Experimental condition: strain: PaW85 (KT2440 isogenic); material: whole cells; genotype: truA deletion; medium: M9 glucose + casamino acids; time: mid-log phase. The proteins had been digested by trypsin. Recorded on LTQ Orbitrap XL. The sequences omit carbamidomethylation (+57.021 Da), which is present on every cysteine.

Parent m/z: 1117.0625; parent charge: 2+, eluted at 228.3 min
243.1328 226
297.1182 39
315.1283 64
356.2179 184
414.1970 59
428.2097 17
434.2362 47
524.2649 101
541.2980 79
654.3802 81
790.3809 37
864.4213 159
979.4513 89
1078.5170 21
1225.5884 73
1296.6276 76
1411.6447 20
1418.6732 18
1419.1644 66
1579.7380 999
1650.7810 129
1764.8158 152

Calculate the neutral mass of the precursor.
2232.110 Da, which is the difference m/z − 1.00728 multiplied by 2.

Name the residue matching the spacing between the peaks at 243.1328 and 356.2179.
Difference 113.0851, in line with leucine or isoleucine (L/I) (residue mass 113.0841).

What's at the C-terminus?
Residue: arginine (R).

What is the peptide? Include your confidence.
#1 LELLNAPADAFVDGEMIASTR, very high

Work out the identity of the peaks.
y4 (434.2362) | y8 (864.4213) | y9 (979.4513) | y10 (1078.5170) | y11 (1225.5884) | y12 (1296.6276) | y13 (1411.6447) | y15 (1579.7380) | y15++ (790.3809) | y16 (1650.7810) | y17 (1764.8158) | b2 (243.1328) | b3 (356.2179) | b6 (654.3802)